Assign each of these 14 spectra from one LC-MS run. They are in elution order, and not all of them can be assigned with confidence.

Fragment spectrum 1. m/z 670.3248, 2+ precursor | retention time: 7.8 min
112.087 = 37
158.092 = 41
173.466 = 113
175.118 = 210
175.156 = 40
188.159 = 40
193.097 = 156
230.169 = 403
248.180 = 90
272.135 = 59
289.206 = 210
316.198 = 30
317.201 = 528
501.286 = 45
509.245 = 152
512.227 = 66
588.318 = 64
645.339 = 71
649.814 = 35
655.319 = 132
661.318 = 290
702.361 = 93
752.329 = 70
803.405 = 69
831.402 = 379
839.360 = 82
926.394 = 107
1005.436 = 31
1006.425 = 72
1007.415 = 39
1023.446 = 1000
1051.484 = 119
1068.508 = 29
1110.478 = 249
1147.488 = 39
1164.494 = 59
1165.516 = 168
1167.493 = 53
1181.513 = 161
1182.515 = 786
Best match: unknown
Observed mass: 1338.635 Da

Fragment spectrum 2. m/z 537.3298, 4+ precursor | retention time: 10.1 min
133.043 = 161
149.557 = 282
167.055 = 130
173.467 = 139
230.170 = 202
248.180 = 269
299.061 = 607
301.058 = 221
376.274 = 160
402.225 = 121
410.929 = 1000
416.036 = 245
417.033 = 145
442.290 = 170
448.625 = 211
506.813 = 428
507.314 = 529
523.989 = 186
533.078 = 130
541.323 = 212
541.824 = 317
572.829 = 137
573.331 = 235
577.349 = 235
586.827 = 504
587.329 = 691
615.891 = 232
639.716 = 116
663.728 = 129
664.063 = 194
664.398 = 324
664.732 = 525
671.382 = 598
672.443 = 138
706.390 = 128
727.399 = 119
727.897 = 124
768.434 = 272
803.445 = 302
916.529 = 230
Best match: [+229.1629]-K[+229.1629]NK[+229.1629]D[+57.0215]IPEGGSK[+229.1629], probability 0.75; else another sequence or form, probability 0.25
Observed mass: 2145.290 Da
Identified fragments: 376.274 (y(1)), 577.349 (y(4)), 706.390 (y(5)), 803.445 (y(6)), 402.225 (y(6)++), 916.529 (y(7)), 615.891 (b(4)++), 410.929 (b(4)+++), 448.625 (b(5)+++), 523.989 (b(7)+++), 230.170 (tag ion)

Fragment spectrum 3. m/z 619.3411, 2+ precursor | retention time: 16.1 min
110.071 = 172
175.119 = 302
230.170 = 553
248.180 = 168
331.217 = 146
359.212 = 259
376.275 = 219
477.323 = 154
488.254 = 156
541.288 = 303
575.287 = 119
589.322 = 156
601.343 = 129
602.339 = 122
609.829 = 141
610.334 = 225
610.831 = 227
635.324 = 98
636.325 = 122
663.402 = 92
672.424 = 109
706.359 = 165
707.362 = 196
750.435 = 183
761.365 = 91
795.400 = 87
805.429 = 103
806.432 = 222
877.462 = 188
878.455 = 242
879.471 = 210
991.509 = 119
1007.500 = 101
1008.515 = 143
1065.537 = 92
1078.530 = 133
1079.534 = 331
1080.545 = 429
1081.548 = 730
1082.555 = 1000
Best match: [+229.1629]-EFEAVAGGAR picked at isotope +2, probability 0.90
Molecular formula: C51[13C]4H87N14[15N]O17 | Matched intensity: 35% | Observed mass: 1236.668 Da (M+2 peak) | Residues the ladder does not order: F2-E3, A6-A9
Identified fragments: 175.119 (y(1)), 601.343 (y(7)), 877.462 (y(9)), 359.212 (b(1)), 635.324 (b(3)), 706.359 (b(4)), 805.429 (b(5)), 331.217 (a(1)), 609.829 (precursor-NH3++), 230.170 (tag ion), 610.334 (precursor-NH3++ isotope), 610.831 (precursor-NH3++ 2nd isotope), 636.325 (b(3) isotope), 707.362 (b(4) isotope), 806.432 (b(5) isotope)

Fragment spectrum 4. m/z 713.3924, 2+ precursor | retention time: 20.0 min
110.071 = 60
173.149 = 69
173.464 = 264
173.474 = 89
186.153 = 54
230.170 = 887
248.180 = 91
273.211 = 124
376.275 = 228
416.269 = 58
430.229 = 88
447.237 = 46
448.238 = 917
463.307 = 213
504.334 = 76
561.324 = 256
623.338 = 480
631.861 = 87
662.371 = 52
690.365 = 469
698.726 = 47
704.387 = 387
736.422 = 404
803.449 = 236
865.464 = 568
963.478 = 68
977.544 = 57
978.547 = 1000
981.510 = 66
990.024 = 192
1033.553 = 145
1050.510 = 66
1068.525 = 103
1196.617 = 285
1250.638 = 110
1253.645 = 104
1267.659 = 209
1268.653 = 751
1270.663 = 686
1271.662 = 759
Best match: [+229.1629]-W[+31.9898]IEIC[+57.0215]SK[+229.1629], probability 0.90
Molecular formula: C58[13C]8H106N12[15N]2O18S | Mass error: -2.6 ppm | Matched intensity: 57% | Observed mass: 1424.770 Da | Residues the ladder does not order: none
Identified fragments: 376.275 (y(1)), 463.307 (y(2)), 623.338 (y(3)), 736.422 (y(4)), 865.464 (y(5)), 978.547 (y(6)), 448.238 (b(1)), 561.324 (b(2)), 690.365 (b(3)), 803.449 (b(4)), 963.478 (b(5)), 1050.510 (b(6)), 662.371 (a(3)), 704.387 (precursor-H2O++), 230.170 (tag ion)

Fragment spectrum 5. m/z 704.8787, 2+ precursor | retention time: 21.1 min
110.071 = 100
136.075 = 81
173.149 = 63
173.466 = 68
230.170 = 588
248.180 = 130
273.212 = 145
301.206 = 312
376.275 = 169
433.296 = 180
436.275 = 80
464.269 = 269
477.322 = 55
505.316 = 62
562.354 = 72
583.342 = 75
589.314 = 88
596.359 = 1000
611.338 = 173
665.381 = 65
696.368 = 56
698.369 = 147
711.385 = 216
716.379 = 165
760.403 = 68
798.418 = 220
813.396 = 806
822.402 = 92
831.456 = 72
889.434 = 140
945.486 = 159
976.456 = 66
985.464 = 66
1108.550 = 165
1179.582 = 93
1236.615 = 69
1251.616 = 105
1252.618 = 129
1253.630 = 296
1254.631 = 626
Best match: [+229.1629]-AYFSN[+0.9840]YGK[+229.1629], probability 0.99
Molecular formula: C61[13C]8H99N11[15N]2O18 | Mass error: -0.8 ppm | Matched intensity: 65% | Observed mass: 1407.743 Da | Residues the ladder does not order: none
Identified fragments: 376.275 (y(1)), 433.296 (y(2)), 596.359 (y(3)), 711.385 (y(4)), 798.418 (y(5)), 945.486 (y(6)), 1108.550 (y(7)), 301.206 (b(1)), 464.269 (b(2)), 611.338 (b(3)), 698.369 (b(4)), 813.396 (b(5)), 976.456 (b(6)), 273.212 (a(1)), 436.275 (a(2)), 583.342 (a(3)), 696.368 (precursor-NH3++), 136.075 (Y immonium), 230.170 (tag ion)

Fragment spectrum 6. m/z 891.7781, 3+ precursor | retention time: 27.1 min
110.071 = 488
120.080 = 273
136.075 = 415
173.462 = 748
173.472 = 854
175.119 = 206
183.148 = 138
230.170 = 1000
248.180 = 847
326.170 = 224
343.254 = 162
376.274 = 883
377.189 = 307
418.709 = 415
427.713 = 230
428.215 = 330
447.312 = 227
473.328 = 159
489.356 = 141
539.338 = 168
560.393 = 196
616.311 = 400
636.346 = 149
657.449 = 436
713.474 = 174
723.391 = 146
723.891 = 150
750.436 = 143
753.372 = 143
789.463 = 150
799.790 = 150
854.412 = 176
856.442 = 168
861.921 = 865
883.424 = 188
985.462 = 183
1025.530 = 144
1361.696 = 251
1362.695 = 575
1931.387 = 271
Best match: [+229.1629]-SSPDHTMPIDPC[+57.0215]NLQLLYQGR picked at isotope +2, probability 0.90
Molecular formula: C112[13C]4H184N31[15N]O36S2 | Matched intensity: 41% | Observed mass: 2672.312 Da (M+2 peak) | Residues the ladder does not order: S1-D4, P8-D10, P11-L16, L17-G20
Identified fragments: 175.119 (y(1)), 636.346 (y(5)), 1361.696 (y(11)), 616.311 (b(4)), 753.372 (b(5)), 377.189 (b(5)++), 854.412 (b(6)), 427.713 (b(6)++), 985.462 (b(7)), 418.709 (b(6)-H2O++), 326.170 (int(PID)), 110.071 (H immonium), 136.075 (Y immonium), 230.170 (tag ion), 428.215 (b(6)++ isotope), 1362.695 (y(11) isotope)

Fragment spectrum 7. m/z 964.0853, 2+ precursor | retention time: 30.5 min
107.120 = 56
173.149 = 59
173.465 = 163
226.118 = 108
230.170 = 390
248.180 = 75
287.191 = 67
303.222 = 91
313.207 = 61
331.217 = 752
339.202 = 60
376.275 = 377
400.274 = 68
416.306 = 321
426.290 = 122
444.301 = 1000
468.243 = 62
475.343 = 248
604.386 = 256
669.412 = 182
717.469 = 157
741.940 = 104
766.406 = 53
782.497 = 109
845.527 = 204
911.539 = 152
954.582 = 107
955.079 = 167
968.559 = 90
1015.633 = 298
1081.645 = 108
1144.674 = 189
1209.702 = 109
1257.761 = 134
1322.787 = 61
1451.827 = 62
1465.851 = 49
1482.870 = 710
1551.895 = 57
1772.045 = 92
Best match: [+229.1629]-TIPQLEGLQIEVK[+229.1629] picked at isotope +1, probability 0.99
Molecular formula: C82[13C]8H154N18[15N]2O25 | Matched intensity: 90% | Observed mass: 1926.156 Da (M+1 peak) | Residues the ladder does not order: P3-Q4
Identified fragments: 376.275 (y(1)), 475.343 (y(2)), 604.386 (y(3)), 717.469 (y(4)), 845.527 (y(5)), 1015.633 (y(7)), 1144.674 (y(8)), 1257.761 (y(9)), 1482.870 (y(11)), 741.940 (y(11)++), 331.217 (b(1)), 444.301 (b(2)), 669.412 (b(4)), 782.497 (b(5)), 911.539 (b(6)), 968.559 (b(7)), 1081.645 (b(8)), 1209.702 (b(9)), 1322.787 (b(10)), 1451.827 (b(11)), 1465.851 (y(11)-NH3), 426.290 (b(2)-H2O), 303.222 (a(1)), 416.306 (a(2)), 954.582 (precursor-H2O++), 955.079 (precursor-NH3++), 226.118 (int(PQ)), 339.202 (int(IPQ)), 468.243 (int(PQLE)), 230.170 (tag ion)

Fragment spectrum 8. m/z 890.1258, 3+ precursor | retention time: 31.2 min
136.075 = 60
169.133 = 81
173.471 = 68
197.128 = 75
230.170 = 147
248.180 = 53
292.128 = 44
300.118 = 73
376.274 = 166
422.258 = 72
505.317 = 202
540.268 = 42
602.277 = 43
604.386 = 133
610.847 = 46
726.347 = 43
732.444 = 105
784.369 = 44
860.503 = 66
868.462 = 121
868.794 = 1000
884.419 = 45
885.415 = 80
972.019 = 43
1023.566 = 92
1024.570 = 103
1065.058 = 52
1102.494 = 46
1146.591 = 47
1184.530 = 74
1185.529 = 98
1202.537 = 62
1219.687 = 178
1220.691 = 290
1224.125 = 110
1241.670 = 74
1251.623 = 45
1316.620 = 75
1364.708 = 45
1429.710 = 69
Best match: not identified
Observed mass: 2667.356 Da

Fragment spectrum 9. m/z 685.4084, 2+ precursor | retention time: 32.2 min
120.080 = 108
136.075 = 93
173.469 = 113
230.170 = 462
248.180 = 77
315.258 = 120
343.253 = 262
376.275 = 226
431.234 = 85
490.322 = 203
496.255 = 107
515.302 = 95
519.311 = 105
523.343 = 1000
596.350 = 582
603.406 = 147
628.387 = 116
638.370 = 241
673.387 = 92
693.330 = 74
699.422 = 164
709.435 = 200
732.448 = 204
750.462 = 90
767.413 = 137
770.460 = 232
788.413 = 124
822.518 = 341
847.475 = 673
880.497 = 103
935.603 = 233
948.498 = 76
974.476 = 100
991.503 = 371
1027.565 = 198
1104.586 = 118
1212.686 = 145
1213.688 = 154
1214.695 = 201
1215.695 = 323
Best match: [+229.1629]-LFLEN[+0.9840]FK[+229.1629], probability 0.99
Molecular formula: C61[13C]8H106N10[15N]2O16 | Mass error: -2.7 ppm | Matched intensity: 48% | Observed mass: 1368.802 Da | Residues the ladder does not order: none
Identified fragments: 376.275 (y(1)), 523.343 (y(2)), 638.370 (y(3)), 767.413 (y(4)), 880.497 (y(5)), 1027.565 (y(6)), 343.253 (b(1)), 490.322 (b(2)), 603.406 (b(3)), 732.448 (b(4)), 847.475 (b(5)), 315.258 (a(1)), 120.080 (F immonium), 230.170 (tag ion)

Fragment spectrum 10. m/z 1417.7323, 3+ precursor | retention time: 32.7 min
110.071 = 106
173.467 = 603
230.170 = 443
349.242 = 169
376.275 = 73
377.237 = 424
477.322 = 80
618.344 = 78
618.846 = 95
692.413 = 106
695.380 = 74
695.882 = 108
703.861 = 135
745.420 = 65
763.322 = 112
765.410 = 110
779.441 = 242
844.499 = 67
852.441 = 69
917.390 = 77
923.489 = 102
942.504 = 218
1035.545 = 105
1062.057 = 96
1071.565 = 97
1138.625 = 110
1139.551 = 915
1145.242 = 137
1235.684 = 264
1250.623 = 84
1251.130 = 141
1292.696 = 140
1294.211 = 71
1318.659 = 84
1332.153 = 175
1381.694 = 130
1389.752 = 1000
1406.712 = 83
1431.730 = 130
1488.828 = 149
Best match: [+229.1629]-FPGAYSATDPGILVNIHSAMNNYVVPGPPVYSGGTTK[+229.1629] picked at isotope +1, probability 0.95
Molecular formula: C188[13C]8H299N45[15N]2O56S | Matched intensity: 78% | Observed mass: 4250.175 Da (M+1 peak) | Residues the ladder does not order: P2-Y5, A7-D9, P10-I12, L13-S18, A19-N22, P29-V30, G33-T35
Identified fragments: 376.275 (y(1)), 477.322 (y(2)), 692.413 (y(5)), 779.441 (y(6)), 942.504 (y(7)), 1138.625 (y(9)), 1235.684 (y(10)), 618.344 (y(10)++), 1292.696 (y(11)), 1389.752 (y(12)), 695.380 (y(12)++), 1488.828 (y(13)), 377.237 (b(1)), 765.410 (b(5)), 852.441 (b(6)), 1139.551 (b(9)), 1406.712 (b(12)), 1035.545 (b(18)++), 1250.623 (b(22)++), 1332.153 (b(23)++), 1381.694 (b(24)++), 1251.130 (y(22)-NH3++), 1062.057 (b(19)-H2O++), 349.242 (a(1)), 110.071 (H immonium), 230.170 (tag ion), 618.846 (y(10)++ isotope), 695.882 (y(12)++ isotope)

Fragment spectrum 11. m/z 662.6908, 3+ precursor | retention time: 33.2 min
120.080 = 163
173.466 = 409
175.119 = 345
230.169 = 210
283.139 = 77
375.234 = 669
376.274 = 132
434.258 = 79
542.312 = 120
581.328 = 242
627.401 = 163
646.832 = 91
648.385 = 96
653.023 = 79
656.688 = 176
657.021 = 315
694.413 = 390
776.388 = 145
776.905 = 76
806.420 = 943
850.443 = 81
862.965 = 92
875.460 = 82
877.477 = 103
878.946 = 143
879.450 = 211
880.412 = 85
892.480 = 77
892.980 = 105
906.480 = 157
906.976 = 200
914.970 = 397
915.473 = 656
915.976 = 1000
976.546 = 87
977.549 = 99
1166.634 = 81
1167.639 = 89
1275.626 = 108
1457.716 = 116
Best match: unidentified
Observed mass: 1985.051 Da

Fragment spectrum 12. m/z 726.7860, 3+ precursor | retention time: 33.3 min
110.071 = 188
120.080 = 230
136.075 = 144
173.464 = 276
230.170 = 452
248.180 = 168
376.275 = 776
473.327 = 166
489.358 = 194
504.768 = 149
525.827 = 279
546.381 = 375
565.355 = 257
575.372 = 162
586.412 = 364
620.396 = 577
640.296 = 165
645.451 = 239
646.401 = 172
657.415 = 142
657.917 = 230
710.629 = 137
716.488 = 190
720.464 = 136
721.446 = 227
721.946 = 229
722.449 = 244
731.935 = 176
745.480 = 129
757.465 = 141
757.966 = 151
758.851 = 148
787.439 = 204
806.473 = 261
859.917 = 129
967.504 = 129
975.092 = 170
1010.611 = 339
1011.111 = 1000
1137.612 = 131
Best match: [+229.1629]-K[+229.1629]AELVELAQAVGLK[+229.1629] and a sodium ion in place of a proton (+21.982 Da), position not fixed by the fragments, probability 0.40; else another sequence or form, probability 0.60
Observed mass: 2177.336 Da
Identified fragments: 376.275 (y(1)), 489.358 (y(2)), 546.381 (y(3)), 645.451 (y(4)), 716.488 (y(5)), 731.935 (b(9)++), 230.170 (tag ion)

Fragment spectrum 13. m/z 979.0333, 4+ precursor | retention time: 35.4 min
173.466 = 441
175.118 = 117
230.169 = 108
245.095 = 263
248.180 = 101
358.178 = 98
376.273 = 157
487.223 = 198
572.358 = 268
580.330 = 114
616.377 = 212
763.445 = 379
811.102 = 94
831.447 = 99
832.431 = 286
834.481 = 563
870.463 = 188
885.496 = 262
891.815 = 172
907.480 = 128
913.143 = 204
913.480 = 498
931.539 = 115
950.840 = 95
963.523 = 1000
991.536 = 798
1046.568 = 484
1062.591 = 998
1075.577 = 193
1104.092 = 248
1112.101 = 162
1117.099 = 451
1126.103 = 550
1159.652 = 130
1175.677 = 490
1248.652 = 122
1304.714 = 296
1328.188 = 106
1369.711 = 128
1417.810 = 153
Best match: [+229.1629]-LQTPYVDIVFAHRPDPATPM[+15.9949]LEIVEAFTQVIR picked at isotope +1, probability 0.90
Molecular formula: C177[13C]4H284N43[15N]O50S | Matched intensity: 81% | Observed mass: 3912.104 Da (M+1 peak) | Residues the ladder does not order: L1-T3, P4-V6, V9-R13, P14-D15, P16-A17, P19-M20, T28-I31
Identified fragments: 175.118 (y(1)), 616.377 (y(5)), 763.445 (y(6)), 834.481 (y(7)), 963.523 (y(8)), 1062.591 (y(9)), 1175.677 (y(10)), 1304.714 (y(11)), 1417.810 (y(12)), 831.447 (y(14)++), 572.358 (b(3)), 931.539 (b(6)), 1046.568 (b(7)), 1159.652 (b(8)), 885.496 (b(13)++), 991.536 (b(15)++), 1075.577 (b(17)++), 1126.103 (b(18)++), 832.431 (b(20)+++), 913.143 (b(22)+++), 950.840 (b(23)+++), 1117.099 (b(18)-H2O++), 245.095 (int(PM[+15.9949])), 358.178 (int(PM[+15.9949]L)), 487.223 (int(PM[+15.9949]LE)), 230.169 (tag ion), 913.480 (b(22)+++ isotope)

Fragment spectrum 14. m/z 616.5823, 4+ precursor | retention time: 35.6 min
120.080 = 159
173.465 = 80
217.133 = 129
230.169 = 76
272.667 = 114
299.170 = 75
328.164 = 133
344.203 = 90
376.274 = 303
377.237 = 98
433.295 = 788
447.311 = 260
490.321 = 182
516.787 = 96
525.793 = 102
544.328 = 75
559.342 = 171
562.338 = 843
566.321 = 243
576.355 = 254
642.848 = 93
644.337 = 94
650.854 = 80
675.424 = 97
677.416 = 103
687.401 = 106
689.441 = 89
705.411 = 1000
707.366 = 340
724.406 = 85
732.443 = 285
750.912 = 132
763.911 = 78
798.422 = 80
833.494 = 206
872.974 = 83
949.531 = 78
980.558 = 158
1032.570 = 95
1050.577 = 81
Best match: [+229.1629]-FIWHELTQELSC[+57.0215]LEAK[+229.1629] picked at isotope +1, probability 0.99
Molecular formula: C107[13C]8H178N24[15N]2O31S | Matched intensity: 28% | Observed mass: 2462.300 Da (M+1 peak) | Residues the ladder does not order: W3-Q8, S11-C12
Identified fragments: 376.274 (y(1)), 447.311 (y(2)), 576.355 (y(3)), 689.441 (y(4)), 377.237 (b(1)), 490.321 (b(2)), 642.848 (b(8)++), 707.366 (b(9)++), 763.911 (b(10)++), 516.787 (y(7)-NH3++), 798.422 (b(11)-H2O++), 120.080 (F immonium), 230.169 (tag ion)

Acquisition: Source organism: Thermochaetoides thermophila. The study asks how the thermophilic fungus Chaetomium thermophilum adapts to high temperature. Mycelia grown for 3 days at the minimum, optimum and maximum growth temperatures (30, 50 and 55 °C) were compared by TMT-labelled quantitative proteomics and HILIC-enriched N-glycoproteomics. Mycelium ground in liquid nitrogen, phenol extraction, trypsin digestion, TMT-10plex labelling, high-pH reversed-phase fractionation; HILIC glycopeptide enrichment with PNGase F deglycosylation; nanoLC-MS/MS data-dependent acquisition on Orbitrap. Recorded for this sample: strain: CGMCC 3.17990; material: mycelium; medium: CCM medium; time: 3 days growth; temperature: 30, 50 and 55 °C mixed in one TMT set; fraction: 9. The protease here was trypsin. The instrument in this experiment was Q Exactive Plus; ions were fragmented by HCD.